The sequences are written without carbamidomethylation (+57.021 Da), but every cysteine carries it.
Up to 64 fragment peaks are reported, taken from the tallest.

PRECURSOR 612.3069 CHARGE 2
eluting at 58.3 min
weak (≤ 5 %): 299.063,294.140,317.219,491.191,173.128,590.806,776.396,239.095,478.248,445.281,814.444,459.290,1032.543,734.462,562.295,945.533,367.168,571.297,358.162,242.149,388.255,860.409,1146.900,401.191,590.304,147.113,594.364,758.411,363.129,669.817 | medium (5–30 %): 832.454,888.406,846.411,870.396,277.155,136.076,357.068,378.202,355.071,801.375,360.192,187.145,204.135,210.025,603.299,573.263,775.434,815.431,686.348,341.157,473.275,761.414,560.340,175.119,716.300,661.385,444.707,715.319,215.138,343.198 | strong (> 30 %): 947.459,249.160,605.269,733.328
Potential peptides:
1. YITIQPW[+31.9898]DR (prob. 85%)
2. none of these (prob. 15%)
Modifications: dioxidation on W7
Molecular formula: C56H82N14O17
Theoretical neutral mass: 1222.5982 Da
Precursor mass error: +0.8 ppm
Cleavages seen: 5 of 8
Protein's organism: Dehalococcoides mccartyi
Observed mass: 1222.599 Da
Stretches of unproven order: Y1-I2, P6-D8
Explained peaks: 136.076 [imm. Y], 175.119 [y1], 187.145 [int(IT-CO)], 215.138 [int(IT)], 242.149 [int(IQ)], 249.160 [a2], 277.155 [b2], 343.198 [int(TIQ)], 358.162 [y5-H2O++], 360.192 [b3-H2O], 367.168 [y5++], 378.202 [b3], 473.275 [b4-H2O], 491.191 [y3-NH3], 603.299 [precursor-H2O++], 605.269 [y4], 715.319 [y5-H2O], 716.300 [y5-NH3], 733.328 [y5], 846.411 [y6], 947.459 [y7]

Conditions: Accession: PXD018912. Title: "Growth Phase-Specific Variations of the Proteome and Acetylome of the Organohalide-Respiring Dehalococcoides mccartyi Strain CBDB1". Sample source (organism): Dehalococcoides mccartyi CBDB1. Experimental condition: strain: CBDB1; material: cells; medium: carbonate-buffered synthetic medium with acetate, hydrogen and 1,2,3-trichlorobenzene. Digestion of the proteins employed trypsin.